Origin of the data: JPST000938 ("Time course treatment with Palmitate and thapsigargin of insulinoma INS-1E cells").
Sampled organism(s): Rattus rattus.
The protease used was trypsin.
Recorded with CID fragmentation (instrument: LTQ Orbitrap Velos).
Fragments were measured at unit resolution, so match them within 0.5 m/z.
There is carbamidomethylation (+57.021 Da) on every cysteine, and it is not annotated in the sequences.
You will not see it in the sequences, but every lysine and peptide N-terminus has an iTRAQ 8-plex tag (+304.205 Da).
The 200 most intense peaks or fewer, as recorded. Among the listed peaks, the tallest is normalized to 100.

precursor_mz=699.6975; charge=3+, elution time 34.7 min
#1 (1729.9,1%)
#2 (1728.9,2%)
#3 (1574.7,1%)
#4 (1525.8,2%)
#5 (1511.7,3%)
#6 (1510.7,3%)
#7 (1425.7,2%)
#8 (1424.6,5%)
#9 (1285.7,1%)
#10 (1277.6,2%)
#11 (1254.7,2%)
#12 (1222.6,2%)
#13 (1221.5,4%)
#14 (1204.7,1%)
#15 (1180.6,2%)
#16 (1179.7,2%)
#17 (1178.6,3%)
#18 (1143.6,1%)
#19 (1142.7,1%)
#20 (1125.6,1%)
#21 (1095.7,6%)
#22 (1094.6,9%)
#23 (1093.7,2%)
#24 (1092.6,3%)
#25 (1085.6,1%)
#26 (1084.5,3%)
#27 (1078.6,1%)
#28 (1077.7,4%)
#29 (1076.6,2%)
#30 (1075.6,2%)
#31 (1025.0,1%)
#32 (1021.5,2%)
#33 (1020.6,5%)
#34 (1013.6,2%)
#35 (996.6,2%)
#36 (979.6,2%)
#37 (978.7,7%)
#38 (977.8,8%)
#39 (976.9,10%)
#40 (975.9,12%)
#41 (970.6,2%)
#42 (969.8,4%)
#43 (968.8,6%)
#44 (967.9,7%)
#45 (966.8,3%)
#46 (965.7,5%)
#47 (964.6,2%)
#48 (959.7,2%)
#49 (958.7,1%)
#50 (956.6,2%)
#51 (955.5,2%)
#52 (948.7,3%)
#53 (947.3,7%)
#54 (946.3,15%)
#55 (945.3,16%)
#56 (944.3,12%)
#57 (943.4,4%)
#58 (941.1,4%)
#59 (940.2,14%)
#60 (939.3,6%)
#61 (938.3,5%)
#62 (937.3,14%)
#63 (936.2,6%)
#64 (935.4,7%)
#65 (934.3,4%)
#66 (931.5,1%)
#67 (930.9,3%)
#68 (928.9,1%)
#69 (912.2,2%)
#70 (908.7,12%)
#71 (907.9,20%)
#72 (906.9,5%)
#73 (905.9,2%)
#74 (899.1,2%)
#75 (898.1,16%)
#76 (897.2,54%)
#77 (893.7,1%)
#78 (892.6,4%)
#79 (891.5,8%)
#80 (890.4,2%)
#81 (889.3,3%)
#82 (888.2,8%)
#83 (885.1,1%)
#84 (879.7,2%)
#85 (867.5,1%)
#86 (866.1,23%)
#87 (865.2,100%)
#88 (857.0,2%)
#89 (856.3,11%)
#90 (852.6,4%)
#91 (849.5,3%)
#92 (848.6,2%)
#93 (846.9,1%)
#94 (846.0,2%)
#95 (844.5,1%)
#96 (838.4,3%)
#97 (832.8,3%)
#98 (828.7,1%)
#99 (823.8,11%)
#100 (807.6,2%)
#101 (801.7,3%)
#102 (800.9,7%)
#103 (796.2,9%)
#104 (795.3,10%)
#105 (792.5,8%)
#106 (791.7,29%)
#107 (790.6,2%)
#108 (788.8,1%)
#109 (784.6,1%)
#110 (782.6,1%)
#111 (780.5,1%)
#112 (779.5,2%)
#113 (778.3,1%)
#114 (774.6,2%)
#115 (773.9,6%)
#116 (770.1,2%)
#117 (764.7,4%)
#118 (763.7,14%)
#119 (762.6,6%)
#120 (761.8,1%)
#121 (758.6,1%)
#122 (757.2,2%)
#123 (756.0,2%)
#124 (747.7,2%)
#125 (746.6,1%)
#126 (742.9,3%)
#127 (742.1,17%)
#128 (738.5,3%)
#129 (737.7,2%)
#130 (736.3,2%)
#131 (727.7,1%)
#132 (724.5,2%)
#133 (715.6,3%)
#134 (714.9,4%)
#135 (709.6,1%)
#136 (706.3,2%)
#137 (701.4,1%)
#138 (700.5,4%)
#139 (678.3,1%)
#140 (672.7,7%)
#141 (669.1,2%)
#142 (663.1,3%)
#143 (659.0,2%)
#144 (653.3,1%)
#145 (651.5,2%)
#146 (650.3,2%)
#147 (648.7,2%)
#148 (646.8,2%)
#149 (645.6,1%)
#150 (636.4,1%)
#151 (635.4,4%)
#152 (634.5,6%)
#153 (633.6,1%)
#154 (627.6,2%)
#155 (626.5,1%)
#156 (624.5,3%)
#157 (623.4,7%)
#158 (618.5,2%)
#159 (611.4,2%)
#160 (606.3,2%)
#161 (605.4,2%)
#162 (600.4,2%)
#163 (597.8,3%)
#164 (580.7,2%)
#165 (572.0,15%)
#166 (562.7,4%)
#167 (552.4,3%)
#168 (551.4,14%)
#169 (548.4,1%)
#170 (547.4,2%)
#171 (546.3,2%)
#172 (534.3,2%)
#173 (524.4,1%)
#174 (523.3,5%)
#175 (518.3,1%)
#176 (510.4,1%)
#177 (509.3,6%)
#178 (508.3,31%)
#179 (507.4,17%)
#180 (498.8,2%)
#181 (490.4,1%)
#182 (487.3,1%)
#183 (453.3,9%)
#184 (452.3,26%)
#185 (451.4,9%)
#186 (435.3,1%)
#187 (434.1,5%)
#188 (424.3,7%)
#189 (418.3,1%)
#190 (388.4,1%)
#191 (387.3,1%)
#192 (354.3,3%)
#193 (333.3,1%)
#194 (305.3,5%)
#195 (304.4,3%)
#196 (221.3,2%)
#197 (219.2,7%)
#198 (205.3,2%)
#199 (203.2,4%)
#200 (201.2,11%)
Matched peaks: 451.4 = y(1) +K; 508.3 = y(2) +G; 623.4 = y(3) +D; 779.5 = y(4) +R; 507.4 = y(6)++ +FS; 572.0 = y(7)++ +E; 773.9 = y(10)++ +M(ox)QE; 452.3 = b(1) +F; 551.4 = b(2) +V; 955.5 = b(5) +M(ox)QE; 1084.5 = b(6) +E; 795.3 = b(10)++; 605.4 = y(3)-H2O; 424.3 = a(1); 523.3 = a(2); 823.8 = y(11)++ or b(11)++; 453.3 = b(1) isotope; 509.3 = y(2) isotope; 552.4 = b(2) isotope; 624.5 = y(3) isotope; 780.5 = y(4) isotope; 956.6 = b(5) isotope; 1085.6 = b(6) isotope
Assignment: FVM(ox)QEEFSRDGK - 99%
PTMs: oxidation on M3 | Formula: C78[13C]14H145N23[15N]2O28S | Calculated mass: 2096.0822 Da | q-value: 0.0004 | Source protein: Protein disulfide-isomerase A3 (Pdia3, P11598) | Location: 336-347 | Order not shown by the fragments: M3-E5, F7-S8